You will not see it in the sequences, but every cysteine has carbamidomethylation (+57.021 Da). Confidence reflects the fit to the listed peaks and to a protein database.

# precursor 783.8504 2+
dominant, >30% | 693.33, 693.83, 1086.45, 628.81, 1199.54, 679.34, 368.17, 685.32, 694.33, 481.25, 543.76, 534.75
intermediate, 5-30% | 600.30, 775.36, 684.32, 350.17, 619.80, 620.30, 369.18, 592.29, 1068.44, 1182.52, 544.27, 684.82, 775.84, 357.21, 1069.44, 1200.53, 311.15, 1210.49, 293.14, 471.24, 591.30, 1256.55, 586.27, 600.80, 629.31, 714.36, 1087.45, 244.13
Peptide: ENLNDKDQELGEY (99%)
Chemical formula: C65H99N17O28
Calculated monoisotopic mass: 1565.6845 Da
Mass error: +1.1 ppm
Intensity explained: 58%
Backbone bonds with an ion: 9 of 12
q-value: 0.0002
Protein match: Secretogranin-2 (SCG2, P13521)
Position in protein: 495-507
Observed mass: 1565.686 Da
Stretches of unproven order: E1-N2, D7-E9
Ions assigned: 244.13 b2, 293.14 y2-H2O, 311.15 y2, 350.17 y3-H2O, 357.21 b3, 368.17 y3, 471.24 b4, 481.25 y4, 543.76 b9^2, 586.27 b5, 592.29 y5-H2O, 600.30 b10^2, 628.81 b11^2, 693.33 b12^2, 714.36 b6, 1068.44 b9-H2O, 1086.45 b9, 1087.45 b9+i, 1182.52 b10-NH3, 1199.54 b10, 1200.53 b10+i, 1210.49 y10, 1256.55 b11

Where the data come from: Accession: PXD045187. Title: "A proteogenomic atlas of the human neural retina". Sample species: Homo sapiens. Retina homogenised, reduced/alkylated, in-solution digestion with trypsin, chymotrypsin or LysC+AspN; Evosep One C18 (30 samples/day), timsTOF Pro 2, positive mode dda-PASEF. Conditions of this sample: material: neural retina; clinical group: healthy (no visual impairment). The proteins were cleaved with chymotrypsin. Recorded on timsTOF Pro 2. Fragment tolerance: 0.5 m/z.